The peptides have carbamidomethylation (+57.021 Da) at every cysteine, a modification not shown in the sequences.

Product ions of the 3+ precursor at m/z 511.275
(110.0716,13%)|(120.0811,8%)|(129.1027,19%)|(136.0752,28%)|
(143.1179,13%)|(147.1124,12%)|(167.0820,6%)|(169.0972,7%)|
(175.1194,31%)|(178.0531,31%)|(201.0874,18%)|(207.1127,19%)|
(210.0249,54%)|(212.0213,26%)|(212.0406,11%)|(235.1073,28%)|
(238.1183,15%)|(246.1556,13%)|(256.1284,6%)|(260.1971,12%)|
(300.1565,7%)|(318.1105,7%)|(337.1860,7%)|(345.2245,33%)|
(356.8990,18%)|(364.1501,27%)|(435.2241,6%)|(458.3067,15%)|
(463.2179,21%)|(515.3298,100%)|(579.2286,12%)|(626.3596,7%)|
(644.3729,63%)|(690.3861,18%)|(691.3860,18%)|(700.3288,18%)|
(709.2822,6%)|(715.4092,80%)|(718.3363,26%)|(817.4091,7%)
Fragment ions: 136.0752 = imm(Y); 169.0972 = internal PA; 175.1194 = y1; 201.0874 = internal AE; 207.1127 = a2; 235.1073 = b2; 238.1183 = internal PAS-18; 246.1556 = y2; 256.1284 = internal PAS; 300.1565 = internal AEV; 345.2245 = y3; 364.1501 = b3; 435.2241 = a4; 458.3067 = y4; 463.2179 = b4; 515.3298 = y5; 626.3596 = y6-18; 644.3729 = y6; 700.3288 = b7-18; 715.4092 = y7; 718.3363 = b7; 817.4091 = b8
Interpretation: YAEVPASVAEGIVAR (very high)
Mods: none
Monoisotopic mass: 1530.8042 Da
Cleavages seen: 11 of 14
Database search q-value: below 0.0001
From protein: Elongation factor G 2 (fusB, Q9I244)
Position in protein: 685-699
Organism: Pseudomonas aeruginosa
Precursor neutral mass: 1530.803 Da

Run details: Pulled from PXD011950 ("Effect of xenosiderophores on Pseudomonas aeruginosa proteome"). The sample is from Pseudomonas aeruginosa PAO1. Recorded for this sample: strain: PAO1; material: cell lysate; medium: iron-starvation medium. Protein digestion was performed with trypsin. Run on Q Exactive.